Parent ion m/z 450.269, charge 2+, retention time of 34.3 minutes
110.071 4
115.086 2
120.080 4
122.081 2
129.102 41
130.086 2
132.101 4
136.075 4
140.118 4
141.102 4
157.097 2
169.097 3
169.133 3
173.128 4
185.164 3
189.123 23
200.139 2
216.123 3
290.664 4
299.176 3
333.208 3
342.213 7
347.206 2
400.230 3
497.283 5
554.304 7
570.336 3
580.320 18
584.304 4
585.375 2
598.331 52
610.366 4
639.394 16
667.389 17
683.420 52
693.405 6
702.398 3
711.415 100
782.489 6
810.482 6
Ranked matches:
1) TPRAATIVA (prob. 0.98)
Modifications: none
Chemical formula: C39H70N12O12
Monoisotopic mass: 898.5236 Da
Intensity explained: 66%
Bonds covered: 4 of 8
Precursor neutral mass: 898.523 Da
Order not fixed by the main ion series: T1-A5
Interpreted peaks: 189.123: y2, 497.283: b5, 598.331: b6, 711.415: b7, 810.482: b8, 683.420: y7-H2O, 342.213: y7-H2O²⁺, 580.320: b6-H2O, 290.664: b6-H2O²⁺, 693.405: b7-H2O, 347.206: b7-H2O²⁺, 570.336: a6, 782.489: a8, 400.230: int(RAAT), 610.366: int(PRAATI)

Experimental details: Species of origin: Homo sapiens. Experimental condition: clinical group: metastatic ovarian cancer; extract: HLA class I immunopeptidome. The spectra come from peptides that were not subjected to protease digestion. Peptides were fragmented with HCD and the spectra were recorded on Orbitrap Eclipse.